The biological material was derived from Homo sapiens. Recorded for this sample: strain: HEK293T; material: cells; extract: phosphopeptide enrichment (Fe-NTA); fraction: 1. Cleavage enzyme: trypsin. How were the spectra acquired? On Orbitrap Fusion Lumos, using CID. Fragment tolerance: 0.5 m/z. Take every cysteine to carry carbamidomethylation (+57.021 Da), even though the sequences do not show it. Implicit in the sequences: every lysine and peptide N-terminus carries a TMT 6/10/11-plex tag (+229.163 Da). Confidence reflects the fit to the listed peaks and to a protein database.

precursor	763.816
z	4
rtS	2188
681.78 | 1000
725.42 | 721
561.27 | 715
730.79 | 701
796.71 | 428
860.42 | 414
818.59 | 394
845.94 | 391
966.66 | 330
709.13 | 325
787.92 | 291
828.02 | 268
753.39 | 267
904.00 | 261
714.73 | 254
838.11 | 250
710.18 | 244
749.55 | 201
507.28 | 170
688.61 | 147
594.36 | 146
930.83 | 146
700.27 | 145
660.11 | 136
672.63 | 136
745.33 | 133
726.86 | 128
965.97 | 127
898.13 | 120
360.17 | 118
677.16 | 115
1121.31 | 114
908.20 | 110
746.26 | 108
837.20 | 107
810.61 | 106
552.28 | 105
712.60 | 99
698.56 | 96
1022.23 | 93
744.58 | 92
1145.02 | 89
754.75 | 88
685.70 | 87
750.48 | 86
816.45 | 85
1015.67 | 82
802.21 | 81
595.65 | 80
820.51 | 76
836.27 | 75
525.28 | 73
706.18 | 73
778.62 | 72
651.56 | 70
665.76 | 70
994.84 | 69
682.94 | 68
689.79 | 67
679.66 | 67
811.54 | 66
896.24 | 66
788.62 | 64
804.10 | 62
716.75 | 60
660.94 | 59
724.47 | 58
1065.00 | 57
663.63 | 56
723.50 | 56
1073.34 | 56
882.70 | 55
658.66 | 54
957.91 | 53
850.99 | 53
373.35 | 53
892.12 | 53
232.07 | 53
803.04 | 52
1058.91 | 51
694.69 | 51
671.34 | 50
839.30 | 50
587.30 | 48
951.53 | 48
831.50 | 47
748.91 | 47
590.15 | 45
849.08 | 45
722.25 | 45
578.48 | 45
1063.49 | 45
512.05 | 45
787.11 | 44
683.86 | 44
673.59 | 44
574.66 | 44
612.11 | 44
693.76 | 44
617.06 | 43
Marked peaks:
y2	232.07
y3	360.17
y4	507.28
y5	594.36
y6	709.13
y12^2	681.78
y13^2	725.42
y15^2	818.59
y21^2	1145.02
b5	677.16
b10^2	561.27
b14^2	802.21
b15^2	845.94
b14-H3PO4^2	753.39
b15-H3PO4^2	796.71
b18-H3PO4^2	951.53
y17^2 or y8	966.66
Candidate: GTSDSSSGNVS[+79.9663]EGESPPDSQEDSFQGR - 0.75; GTSDSSS[+79.9663]GNVSEGESPPDSQEDSFQGR - 0.05; GTSDSS[+79.9663]SGNVSEGESPPDSQEDSFQGR - 0.05
Localization is not certain.
Protein: PHD finger protein 10 (PHF10, Q8WUB8)